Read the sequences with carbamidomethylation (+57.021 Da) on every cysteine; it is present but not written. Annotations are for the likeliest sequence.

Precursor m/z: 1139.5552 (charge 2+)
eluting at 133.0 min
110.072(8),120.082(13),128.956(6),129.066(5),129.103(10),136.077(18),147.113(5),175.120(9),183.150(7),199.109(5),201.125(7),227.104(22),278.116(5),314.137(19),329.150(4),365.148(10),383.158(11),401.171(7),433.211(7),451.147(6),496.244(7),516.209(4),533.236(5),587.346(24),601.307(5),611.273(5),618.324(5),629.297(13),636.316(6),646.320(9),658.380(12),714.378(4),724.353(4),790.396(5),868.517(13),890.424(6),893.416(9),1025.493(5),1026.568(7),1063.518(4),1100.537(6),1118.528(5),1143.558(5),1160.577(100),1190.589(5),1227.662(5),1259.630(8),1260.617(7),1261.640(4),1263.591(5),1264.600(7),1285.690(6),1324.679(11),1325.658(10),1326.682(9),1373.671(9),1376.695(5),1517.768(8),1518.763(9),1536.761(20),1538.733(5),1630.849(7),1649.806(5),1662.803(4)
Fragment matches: y1+ = 175.120; y5+ = 636.316; y7+ = 893.416; y9+ = 1063.518; y10+ = 1160.577; y11+ = 1259.630; y12+ = 1373.671; y13+ = 1536.761; y14+ = 1649.806; y18++ = 1025.493; b10+ = 1118.528; y3-NH3+ = 401.171; y10-NH3+ = 1143.558; y13-H2O+ = 1518.763; b6-H2O+ = 611.273; b7-H2O+ = 724.353; b10-H2O+ = 1100.537; a2+ = 201.125; internal-PE-CO = 199.109; internal-PE = 227.104; internal-YN = 278.116; internal-PES = 314.137; F immonium = 120.082; Y immonium = 136.077
Peptide: DLPESSIYNVPGIQEAFNER, almost certain
Mods: none
Formula: C100H152N26O35
Calculated mass: 2277.0913 Da
Backbone bonds with an ion: 10 of 19
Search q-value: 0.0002
Taxon: Candida albicans
Measured neutral mass: 2277.096 Da
Likely co-fragmented peptide: IGFDNVITMTTGSAPIAPETIK/2 at m/z 1138.60, with y1+ = 147.113; b4+ = 433.211; b6+ = 646.320; y6+ = 658.380; y8+ = 868.517

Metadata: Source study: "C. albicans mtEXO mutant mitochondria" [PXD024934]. Source organism: Candida albicans. Digestion enzyme: trypsin. Fragmentation was carried out by HCD, with LTQ Orbitrap Elite as the instrument.